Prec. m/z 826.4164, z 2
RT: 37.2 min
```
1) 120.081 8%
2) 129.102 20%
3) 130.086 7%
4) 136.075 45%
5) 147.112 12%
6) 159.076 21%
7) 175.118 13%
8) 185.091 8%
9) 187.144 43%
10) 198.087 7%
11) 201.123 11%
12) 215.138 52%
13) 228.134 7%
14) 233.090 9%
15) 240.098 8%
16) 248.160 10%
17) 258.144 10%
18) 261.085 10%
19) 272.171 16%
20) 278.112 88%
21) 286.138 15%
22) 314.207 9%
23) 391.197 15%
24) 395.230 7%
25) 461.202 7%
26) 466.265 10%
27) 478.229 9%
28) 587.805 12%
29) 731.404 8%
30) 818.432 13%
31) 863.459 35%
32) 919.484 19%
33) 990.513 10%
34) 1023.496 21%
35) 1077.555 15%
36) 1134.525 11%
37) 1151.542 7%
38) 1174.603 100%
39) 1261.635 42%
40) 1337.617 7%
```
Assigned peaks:
- 175.118: y1
- 272.171: y2
- 731.404: y7
- 818.432: y8
- 919.484: y9
- 990.513: y10
- 1077.555: y11
- 1174.603: y12
- 587.805: y12++
- 1261.635: y13
- 278.112: b2
- 391.197: b3
- 478.229: b4
- 261.085: b2-NH3
- 461.202: b4-NH3
- 159.076: int. SA
- 185.091: int. SP
- 201.123: int. IS
- 228.134: int. NI
- 136.075: immonium Y
Hits:
1. YNISPSATSSATSIPR	very high
Monoisotopic mass: 1650.8213 Da | Matched intensity: 61% | Bond coverage: 10 of 15 | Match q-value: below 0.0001 | From protein: Nuclear pore complex protein Nup155 (PHATRDRAFT_35311, B7FY57) | Neutral mass: 1650.818 Da

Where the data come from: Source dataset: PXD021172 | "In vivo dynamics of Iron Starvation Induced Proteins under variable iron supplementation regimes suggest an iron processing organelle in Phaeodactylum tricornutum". The sample is from Phaeodactylum tricornutum. The sample: material: cells. Protein cleavage by trypsin. MS instrument: Q Exactive Plus.